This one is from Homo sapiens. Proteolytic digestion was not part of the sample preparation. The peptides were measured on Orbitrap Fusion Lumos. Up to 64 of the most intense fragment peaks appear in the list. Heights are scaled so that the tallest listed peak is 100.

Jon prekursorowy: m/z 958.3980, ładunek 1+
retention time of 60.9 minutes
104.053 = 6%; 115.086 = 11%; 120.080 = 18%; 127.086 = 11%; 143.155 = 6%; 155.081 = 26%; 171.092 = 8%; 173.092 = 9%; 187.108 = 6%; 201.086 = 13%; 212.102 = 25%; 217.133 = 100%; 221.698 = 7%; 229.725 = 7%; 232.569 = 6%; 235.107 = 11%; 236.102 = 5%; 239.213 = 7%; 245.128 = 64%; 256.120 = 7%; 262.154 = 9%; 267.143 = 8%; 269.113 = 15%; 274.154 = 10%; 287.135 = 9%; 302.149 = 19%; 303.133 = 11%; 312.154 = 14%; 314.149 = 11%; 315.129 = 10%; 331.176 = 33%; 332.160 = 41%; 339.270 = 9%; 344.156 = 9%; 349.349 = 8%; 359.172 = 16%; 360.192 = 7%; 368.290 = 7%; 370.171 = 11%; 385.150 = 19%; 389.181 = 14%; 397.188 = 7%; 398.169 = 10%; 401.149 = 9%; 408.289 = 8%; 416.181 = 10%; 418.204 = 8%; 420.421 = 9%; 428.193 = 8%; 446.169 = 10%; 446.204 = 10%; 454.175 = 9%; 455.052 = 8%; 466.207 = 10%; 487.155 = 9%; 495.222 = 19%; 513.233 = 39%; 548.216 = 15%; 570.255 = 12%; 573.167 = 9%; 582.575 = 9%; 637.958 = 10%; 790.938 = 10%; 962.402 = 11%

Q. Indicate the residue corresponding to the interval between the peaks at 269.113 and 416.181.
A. A gap of 147.068 fits phenylalanine (F), residue mass 147.068.

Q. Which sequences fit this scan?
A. AEMGGPFSY (99%)

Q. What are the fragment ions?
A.
m/z 513.233: y4
m/z 495.222: y4-H2O
m/z 120.080: F immonium
m/z 269.113: y2
m/z 201.086: b2
m/z 570.255: y5
m/z 416.181: y3
m/z 446.169: b5
m/z 398.169: y3-H2O
m/z 173.092: a2
m/z 104.053: M immonium

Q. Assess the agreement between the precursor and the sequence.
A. Error in ppm: +0.5 (calculated m/z 958.3975).

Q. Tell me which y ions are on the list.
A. y2, y3, y4 and y5.

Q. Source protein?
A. Transmembrane protein 106C (TMEM106C, Q9BVX2), residues 191 to 199.